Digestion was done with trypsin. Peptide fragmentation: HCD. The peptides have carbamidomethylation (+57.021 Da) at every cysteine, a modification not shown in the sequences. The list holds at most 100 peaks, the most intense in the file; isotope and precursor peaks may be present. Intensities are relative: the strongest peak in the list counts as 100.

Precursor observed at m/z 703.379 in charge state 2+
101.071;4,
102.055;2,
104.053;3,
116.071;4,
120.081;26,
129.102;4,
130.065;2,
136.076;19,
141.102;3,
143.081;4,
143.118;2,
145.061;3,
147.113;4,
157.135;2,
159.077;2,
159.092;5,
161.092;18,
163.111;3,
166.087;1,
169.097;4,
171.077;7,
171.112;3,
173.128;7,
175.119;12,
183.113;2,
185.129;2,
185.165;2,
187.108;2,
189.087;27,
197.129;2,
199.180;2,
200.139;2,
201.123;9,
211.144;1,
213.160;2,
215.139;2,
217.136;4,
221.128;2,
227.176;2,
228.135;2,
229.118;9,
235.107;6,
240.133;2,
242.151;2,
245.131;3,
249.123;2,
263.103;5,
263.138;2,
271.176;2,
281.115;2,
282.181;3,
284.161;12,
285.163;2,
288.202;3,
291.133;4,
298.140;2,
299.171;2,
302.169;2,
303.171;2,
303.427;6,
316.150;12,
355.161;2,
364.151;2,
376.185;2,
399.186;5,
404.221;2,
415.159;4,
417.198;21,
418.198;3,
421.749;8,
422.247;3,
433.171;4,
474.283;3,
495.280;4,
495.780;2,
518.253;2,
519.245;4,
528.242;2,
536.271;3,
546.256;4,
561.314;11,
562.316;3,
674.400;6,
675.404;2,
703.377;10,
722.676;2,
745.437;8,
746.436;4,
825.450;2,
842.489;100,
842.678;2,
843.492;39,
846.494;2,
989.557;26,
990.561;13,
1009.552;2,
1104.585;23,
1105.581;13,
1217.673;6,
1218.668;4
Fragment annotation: y7 at 842.489, y7+i at 843.492, b2 at 189.087, imm(F) at 120.081, y8 at 989.557, y9 at 1104.585, b4 at 417.198, a2 at 161.092, y8+i at 990.561, y9+i at 1105.581, internal SLD at 316.150, y1 at 175.119, b3-H2O at 284.161, y4 at 561.314, precursor^2 at 703.377, internal SL at 201.123, internal LD at 229.118, y6 at 745.437, y7^2 at 421.749, b2-H2O at 171.077, internal SL-CO at 173.128, y10 at 1217.673, internal DF-CO at 235.107, y5 at 674.400, internal DF at 263.103, imm(W) at 159.092, b4-H2O at 399.186, y10+i at 1218.668, y8^2 at 495.280, internal PA at 169.097, b5-H2O at 546.256, internal FP-CO at 217.136, y6+i at 746.436, y3 at 474.283, b4+i at 418.198, internal FP at 245.131, y2 at 288.202, y4+i at 562.316, y7^2+i at 422.247, internal PAL at 282.181, internal PA-CO at 141.102, b3 at 302.169, internal LDF at 376.185, y5+i at 675.404, y8^2+i at 495.780, internal SLD-H2O at 298.140, internal AL at 185.129, y2-NH3 at 271.176, internal SL-H2O at 183.113, internal AL-CO at 157.135, b3-H2O+i at 285.163
Candidate peptides:
1. TSLDFPALSWLR 99%
Modifications: none
Theoretical neutral mass: 1404.7402 Da
Intensity explained: 79%
Backbone bonds with an ion: 10 of 11
Measured neutral mass: 1404.743 Da
Residues whose order the peaks leave open: T1-S2